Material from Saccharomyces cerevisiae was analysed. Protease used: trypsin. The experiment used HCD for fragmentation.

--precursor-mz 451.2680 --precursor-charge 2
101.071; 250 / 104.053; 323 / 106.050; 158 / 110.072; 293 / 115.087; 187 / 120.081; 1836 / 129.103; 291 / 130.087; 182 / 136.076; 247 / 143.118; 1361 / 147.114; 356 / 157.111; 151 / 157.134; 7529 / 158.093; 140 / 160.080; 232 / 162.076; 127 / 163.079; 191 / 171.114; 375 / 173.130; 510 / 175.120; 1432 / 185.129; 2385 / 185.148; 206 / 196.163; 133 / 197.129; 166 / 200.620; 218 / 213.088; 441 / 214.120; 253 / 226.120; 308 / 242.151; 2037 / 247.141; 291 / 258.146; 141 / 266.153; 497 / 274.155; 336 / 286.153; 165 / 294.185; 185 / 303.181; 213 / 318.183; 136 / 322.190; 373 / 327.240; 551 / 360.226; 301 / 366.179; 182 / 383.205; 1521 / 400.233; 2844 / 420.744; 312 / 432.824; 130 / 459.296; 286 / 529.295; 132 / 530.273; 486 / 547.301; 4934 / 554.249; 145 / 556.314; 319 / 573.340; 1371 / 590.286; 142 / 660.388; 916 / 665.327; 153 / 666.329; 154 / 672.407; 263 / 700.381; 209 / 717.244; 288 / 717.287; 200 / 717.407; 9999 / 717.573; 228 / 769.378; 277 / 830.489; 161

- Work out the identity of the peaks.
  101.071 = immonium Q, 120.081 = immonium F, 143.118 = LG-CO internal, 157.111 = y1-H2O, 157.134 = a2, 158.093 = y1-NH3, 171.114 = LG internal, 175.120 = y1, 185.129 = b2, 226.120 = PQ internal, 242.151 = b3, 274.155 = y4^2+, 286.153 = y2-NH3, 303.181 = y2, 318.183 = GIF internal, 383.205 = y3-NH3, 400.233 = y3, 530.273 = y4-NH3, 547.301 = y4, 660.388 = y5, 700.381 = y6-NH3, 717.407 = y6, 830.489 = y7

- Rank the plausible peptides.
  ALGIFPQR [99%]

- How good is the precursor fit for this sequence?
  Taking 451.2663 as the calculated m/z, the error equals +3.7 ppm.